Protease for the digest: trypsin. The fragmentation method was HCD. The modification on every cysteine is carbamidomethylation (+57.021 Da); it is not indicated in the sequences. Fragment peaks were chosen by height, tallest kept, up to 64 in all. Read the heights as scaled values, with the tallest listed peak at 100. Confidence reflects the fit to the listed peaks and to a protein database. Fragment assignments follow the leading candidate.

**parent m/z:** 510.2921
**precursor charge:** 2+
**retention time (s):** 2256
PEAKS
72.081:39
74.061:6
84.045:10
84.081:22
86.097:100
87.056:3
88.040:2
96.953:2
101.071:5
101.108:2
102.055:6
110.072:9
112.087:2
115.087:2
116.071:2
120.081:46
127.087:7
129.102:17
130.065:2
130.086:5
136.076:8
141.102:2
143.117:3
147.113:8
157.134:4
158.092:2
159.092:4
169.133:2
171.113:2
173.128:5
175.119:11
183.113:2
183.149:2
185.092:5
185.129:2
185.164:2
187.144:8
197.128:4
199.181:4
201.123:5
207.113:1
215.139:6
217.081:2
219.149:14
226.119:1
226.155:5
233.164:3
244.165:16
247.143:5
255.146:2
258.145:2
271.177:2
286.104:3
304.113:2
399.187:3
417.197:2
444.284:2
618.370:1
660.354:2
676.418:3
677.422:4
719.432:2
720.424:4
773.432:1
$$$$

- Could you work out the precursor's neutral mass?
  Evaluating 2 × (m/z − 1.00728) gives 1018.570 Da.

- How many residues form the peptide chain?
  9 amino acid residues.

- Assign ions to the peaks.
  y1 +K = 147.113, y2 +P = 244.165, y4 +SL = 444.284, y6 +TD = 660.354, y7 +I = 773.432, b2 +VF = 247.143, y1-H2O = 129.102, y1-NH3 = 130.086, y2-H2O = 226.155, a2 = 219.149, internal-SL-CO = 173.128, internal-SL-H2O = 183.113, internal-IT-CO = 187.144, internal-IT-H2O = 197.128, internal-SL = 201.123, internal-IT = 215.139, internal-TD = 217.081, internal-TDS-H2O = 286.104, internal-TDS = 304.113, internal-ITDS = 417.197, imm. V = 72.081, imm. T = 74.061, imm. K-NH3 = 84.081, imm. L/I = 86.097, imm. D = 88.040, imm. K = 101.108, imm. F = 120.081

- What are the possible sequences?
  {"VFITDSLPK": "85%", "VFLTDSLPK": "10%"}
The sequence fits with Ile and with Leu.

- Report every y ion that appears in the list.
  y1, y2, y4, y6 and y7.

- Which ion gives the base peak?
  At m/z 86.097 the ion is imm. L/I, which denotes the immonium ion of leucine or isoleucine.

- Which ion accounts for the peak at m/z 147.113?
  The peak at m/z 147.113 comes from y1, that is, the last residue (K), charge 1+.